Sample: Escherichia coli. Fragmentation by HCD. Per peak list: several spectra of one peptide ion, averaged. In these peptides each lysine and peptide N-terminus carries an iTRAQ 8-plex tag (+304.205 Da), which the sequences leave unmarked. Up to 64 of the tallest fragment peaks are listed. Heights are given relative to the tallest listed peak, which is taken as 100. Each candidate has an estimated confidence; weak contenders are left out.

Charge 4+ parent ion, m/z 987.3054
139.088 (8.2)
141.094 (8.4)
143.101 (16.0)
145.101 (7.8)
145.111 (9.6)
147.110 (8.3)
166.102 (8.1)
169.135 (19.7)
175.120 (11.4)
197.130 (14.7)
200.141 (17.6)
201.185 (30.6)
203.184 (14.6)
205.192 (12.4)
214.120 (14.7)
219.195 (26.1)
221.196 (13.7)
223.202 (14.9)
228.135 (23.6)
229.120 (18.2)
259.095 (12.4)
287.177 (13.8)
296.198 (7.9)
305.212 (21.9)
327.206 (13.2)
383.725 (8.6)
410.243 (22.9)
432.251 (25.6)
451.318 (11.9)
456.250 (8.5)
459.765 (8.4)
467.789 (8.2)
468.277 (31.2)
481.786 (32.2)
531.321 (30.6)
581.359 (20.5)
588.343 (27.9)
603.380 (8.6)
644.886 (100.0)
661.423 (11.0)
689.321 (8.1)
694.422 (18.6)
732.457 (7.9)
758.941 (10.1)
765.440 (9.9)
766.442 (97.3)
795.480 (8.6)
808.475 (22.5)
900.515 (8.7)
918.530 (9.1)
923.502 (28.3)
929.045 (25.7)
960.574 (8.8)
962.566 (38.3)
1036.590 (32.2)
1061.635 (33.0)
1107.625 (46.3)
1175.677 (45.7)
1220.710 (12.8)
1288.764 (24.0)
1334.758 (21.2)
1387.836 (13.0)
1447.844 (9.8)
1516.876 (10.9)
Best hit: VQAVDTIAAGDTFN[Deamidated]GALITALLEEKPLPEAIR (60%); alternatively something else (40%)
Fragment assignments:
y1	175.12
y7	795.48
b3	603.38
b6	918.53
b6-H2O	900.52
whole tag	305.21